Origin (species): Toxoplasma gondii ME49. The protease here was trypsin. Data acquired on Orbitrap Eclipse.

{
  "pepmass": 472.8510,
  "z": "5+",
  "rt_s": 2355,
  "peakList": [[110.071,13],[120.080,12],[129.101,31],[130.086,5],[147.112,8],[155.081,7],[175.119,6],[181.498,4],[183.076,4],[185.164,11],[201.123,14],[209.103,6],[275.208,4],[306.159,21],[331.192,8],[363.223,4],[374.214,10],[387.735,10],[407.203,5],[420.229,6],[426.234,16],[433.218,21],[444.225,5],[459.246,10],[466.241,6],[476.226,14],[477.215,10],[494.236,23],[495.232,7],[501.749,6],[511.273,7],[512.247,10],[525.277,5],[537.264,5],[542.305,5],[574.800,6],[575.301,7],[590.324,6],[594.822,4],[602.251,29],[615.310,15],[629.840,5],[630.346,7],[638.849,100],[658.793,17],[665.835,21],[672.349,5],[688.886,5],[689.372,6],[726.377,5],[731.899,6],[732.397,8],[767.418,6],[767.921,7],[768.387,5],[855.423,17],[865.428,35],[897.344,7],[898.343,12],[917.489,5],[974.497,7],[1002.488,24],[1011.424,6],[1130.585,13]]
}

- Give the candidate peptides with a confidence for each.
  KRQEFLDLTGVAHPEQHAQR, probability 99%

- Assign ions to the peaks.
  y7 = 865.428 | y8 = 1002.488 | y12^2 = 665.835 | y7^2 = 433.218 | y11^2 = 615.310 | H immonium = 110.071 | F immonium = 120.080 | y3 = 374.214 | b7^2 = 459.246 | y4 = 511.273 | y17^2 = 974.497 | y8^2 = 501.749 | y1 = 175.119 | b5 = 689.372 | b4 = 542.305 | b7 = 917.489 | y12^3 = 444.225 | b5-17 = 672.349 | b4-17 = 525.277 | y9^2 = 537.264 | b10^2 = 594.822

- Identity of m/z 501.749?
  Peak at m/z 501.749, assigned y8^2: the last 8 residues (HPEQHAQR), charge 2+.

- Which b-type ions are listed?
  b4, b5, b7 and b10.